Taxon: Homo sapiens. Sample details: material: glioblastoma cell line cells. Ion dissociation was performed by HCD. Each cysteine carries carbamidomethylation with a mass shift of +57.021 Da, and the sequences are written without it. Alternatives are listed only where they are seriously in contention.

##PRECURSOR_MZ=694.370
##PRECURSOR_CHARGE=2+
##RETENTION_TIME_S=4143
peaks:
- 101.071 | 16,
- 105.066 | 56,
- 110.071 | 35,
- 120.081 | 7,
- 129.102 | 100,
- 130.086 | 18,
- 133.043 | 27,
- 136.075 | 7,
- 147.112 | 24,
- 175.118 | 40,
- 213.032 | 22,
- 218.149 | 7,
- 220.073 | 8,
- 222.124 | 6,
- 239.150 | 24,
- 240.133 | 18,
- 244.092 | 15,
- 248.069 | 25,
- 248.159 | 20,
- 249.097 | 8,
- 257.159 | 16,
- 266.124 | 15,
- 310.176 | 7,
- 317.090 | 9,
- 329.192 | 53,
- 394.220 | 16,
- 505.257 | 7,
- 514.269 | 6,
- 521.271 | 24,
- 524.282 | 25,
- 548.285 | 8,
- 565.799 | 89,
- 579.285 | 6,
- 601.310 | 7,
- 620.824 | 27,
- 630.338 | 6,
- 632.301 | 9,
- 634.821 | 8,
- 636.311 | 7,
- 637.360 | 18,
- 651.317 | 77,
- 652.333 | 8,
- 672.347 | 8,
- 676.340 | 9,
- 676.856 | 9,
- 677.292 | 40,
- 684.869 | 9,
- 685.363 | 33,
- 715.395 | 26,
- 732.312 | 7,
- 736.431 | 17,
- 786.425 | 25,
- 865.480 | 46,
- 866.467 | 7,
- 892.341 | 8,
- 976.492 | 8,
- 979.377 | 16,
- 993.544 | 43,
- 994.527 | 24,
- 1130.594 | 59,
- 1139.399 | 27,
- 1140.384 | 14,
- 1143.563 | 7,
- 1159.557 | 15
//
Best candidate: KQHQEVISVYR as its M+1 isotope
Estimated confidence: very likely, 90%
Modifications: none
Molecular formula: C61H99N19O18
Matched intensity: 46%
Backbone bonds with an ion: 7 of 10
Residues the ladder does not order: K1-Q2, S8-Y10
Ions assigned: 565.799 [y9++], 651.317 [b5], 1130.594 [y9], 865.480 [y7], 993.544 [y8], 175.118 [y1], 110.071 [immonium H], 685.363 [prec-NH3++], 620.824 [y10-H2O++], 524.282 [y4], 239.150 [b2-H2O], 240.133 [b2-NH3], 637.360 [y5], 736.431 [y6], 101.071 [immonium Q], 394.220 [b3], 257.159 [b2], 266.124 [QH internal], 684.869 [prec-H2O++], 976.492 [y8-NH3], 505.257 [b4-NH3], 136.075 [immonium Y]